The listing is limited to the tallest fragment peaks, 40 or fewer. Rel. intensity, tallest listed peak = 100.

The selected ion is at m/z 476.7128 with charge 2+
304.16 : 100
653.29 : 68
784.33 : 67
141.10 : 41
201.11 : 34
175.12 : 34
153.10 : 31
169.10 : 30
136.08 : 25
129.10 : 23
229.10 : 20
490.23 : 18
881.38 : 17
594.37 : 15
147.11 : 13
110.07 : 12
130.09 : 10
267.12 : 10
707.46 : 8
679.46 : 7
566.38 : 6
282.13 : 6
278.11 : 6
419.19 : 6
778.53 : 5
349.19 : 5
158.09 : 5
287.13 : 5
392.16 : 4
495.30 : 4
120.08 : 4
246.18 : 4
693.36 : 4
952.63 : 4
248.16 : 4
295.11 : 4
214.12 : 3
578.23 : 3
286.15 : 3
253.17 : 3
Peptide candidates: {"APMYADER": "firm, 99%"}
Modifications: none; Elemental formula: C40H61N11O14S; Precursor error: -1.0 ppm; Matched intensity: 74%; Order not shown by the fragments: none
Peak annotations:
136.08	imm. Y
141.10	a2
158.09	y1-17
169.10	b2
175.12	y1
201.11	PM-28 internal
229.10	PM internal
267.12	MY-28 internal
282.13	b3-18
286.15	y2-18
287.13	y2-17
295.11	MY internal
304.16	y2
392.16	PMY internal
419.19	y3
490.23	y4
578.23	PMYAD internal
653.29	y5
784.33	y6
881.38	y7

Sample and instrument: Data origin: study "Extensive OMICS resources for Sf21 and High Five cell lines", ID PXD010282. The study covers Spodoptera frugiperda and Trichoplusia ni. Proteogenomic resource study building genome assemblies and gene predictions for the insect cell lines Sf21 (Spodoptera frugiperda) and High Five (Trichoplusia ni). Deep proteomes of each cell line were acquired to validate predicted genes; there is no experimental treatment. The sample: strain: Sf21; material: cells; extract: tryptic peptides, high pH reversed-phase prefractionated; method: MaxQuant Andromeda peak list, HCD FTMS. Proteins were cut into peptides with trypsin. Note that fragments of known charge are reported as if singly charged.